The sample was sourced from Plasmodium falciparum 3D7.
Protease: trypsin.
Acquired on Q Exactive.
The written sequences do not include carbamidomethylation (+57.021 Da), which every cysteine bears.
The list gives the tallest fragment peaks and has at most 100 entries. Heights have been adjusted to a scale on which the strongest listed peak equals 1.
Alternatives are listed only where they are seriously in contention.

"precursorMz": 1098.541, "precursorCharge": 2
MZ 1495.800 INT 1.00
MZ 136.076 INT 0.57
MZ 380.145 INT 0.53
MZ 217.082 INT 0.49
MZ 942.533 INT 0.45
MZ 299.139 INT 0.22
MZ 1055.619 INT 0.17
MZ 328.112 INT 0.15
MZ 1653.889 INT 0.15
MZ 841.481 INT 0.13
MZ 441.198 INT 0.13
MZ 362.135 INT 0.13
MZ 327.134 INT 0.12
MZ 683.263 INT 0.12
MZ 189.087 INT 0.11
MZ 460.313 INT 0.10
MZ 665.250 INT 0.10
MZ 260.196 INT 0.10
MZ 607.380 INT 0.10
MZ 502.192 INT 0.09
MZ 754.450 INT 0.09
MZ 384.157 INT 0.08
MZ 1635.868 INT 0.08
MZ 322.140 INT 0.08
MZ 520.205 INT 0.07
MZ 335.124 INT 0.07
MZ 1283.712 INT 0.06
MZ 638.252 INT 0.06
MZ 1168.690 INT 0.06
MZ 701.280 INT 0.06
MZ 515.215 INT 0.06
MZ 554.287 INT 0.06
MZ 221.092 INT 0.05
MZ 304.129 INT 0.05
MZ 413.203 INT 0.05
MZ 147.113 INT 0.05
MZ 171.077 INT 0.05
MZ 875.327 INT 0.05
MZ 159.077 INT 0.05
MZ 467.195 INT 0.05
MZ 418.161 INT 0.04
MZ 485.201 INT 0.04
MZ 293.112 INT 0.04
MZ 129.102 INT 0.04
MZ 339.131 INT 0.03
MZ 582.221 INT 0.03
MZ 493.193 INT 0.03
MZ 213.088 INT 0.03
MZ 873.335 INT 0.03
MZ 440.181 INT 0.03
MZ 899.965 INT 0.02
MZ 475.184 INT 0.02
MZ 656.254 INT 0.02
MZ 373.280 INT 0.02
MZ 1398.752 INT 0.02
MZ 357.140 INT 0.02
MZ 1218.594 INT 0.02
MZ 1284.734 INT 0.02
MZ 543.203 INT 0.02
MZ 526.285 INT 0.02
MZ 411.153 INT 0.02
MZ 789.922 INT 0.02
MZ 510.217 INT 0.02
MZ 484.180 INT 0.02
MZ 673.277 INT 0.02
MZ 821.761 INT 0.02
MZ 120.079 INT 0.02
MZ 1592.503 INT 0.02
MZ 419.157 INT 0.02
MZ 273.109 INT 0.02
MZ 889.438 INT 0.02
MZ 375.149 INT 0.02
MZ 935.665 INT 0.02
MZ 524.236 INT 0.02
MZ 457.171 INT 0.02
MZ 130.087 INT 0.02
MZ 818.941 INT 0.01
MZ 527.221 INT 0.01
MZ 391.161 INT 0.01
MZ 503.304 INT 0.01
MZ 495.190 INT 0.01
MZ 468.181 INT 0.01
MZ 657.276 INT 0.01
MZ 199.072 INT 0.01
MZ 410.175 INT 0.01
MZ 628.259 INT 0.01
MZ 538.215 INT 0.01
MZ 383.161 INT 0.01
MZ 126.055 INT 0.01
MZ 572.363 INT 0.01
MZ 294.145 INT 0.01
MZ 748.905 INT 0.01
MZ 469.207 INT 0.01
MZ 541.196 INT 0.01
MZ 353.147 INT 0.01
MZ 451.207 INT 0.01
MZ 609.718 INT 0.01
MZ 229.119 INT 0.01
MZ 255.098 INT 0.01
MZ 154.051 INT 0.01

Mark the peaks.
1495.800 y13, 136.076 immonium Y, 380.145 b3, 217.082 b2, 942.533 y8, 299.139 internal YY-CO, 1055.619 y9, 328.112 internal PDD, 1653.889 y15, 841.481 y7, 441.198 internal PDDL, 362.135 b3-H2O, 327.134 internal YY, 683.263 b6-H2O, 189.087 a2, 460.313 y4, 260.196 y2, 607.380 y5, 754.450 y6, 384.157 internal YYG, 1635.868 y15-H2O, 322.140 internal YGT, 1283.712 y11, 1168.690 y10, 701.280 b6, 515.215 a4, 221.092 internal YG, 304.129 internal YGT-H2O, 147.113 y1, 159.077 internal GT, 485.201 internal YYGT, 293.112 internal EY, 129.102 y1-H2O, 582.221 b5-H2O, 213.088 internal PD, 899.965 y16-H2O^2+, 373.280 y3, 1398.752 y12, 543.203 b4, 789.922 y14-H2O^2+, 120.079 immonium F, 130.087 y1-NH3, 199.072 b2-H2O, 469.207 internal SFFS, 229.119 internal DL

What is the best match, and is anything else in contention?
{"SEYYGTPDDLITSFFSIIK": 0.99}